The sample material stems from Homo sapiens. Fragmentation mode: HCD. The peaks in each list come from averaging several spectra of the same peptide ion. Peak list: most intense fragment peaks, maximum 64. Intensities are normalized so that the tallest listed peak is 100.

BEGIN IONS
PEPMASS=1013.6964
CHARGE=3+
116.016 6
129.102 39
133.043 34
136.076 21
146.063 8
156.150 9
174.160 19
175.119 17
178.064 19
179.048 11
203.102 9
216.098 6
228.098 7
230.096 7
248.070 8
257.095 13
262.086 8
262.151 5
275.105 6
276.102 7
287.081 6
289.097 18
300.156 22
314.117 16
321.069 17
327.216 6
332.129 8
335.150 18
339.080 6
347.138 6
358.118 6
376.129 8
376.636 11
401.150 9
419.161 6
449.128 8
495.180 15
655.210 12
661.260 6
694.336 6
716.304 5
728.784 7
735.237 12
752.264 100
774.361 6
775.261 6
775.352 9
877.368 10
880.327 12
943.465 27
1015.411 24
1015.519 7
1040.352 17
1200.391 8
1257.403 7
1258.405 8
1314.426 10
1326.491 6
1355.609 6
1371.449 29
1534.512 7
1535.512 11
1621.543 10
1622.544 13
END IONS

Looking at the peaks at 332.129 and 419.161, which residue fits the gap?
A residue mass of 87.032, that of serine (S), matches the observed gap of 87.032.

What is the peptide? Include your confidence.
1. [Acetyl]-MTGSC[Carbamidomethyl]C[Carbamidomethyl]GSTFSSLSYGGGC[Carbamidomethyl]C[Carbamidomethyl]QPC[Carbamidomethyl]C[Carbamidomethyl]C[Carbamidomethyl]R - 0.99

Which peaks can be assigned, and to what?
752.264	y5+
133.043	imm C(cam)
1371.449	y11+
136.076	imm Y
289.097	internal C[Carbamidomethyl]Q
335.150	y2+
175.119	y1+
1040.352	y7+
321.069	internal C[Carbamidomethyl]C[Carbamidomethyl]
314.117	b3-H2O+
495.180	y3+
1622.544	y13+ 13C
257.095	b2-H2O+
655.210	y4+
880.327	y6+
735.237	y5-NH3+
376.636	y5++
1535.512	y12+ 13C
1314.426	y10+
1621.543	y13+
401.150	b4-H2O+
1200.391	y8+
449.128	internal C[Carbamidomethyl]C[Carbamidomethyl]Q
146.063	a1+
1258.405	y9+ 13C
332.129	b3+
248.070	internal SC[Carbamidomethyl]
1257.403	y9+
1534.512	y12+
419.161	b4+
275.105	b2+

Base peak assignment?
m/z 752.264 = y5+; the last 5 residues (PCCCR), charge 1+.

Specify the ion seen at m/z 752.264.
m/z 752.264 = y5+; the last 5 residues (PCCCR), charge 1+.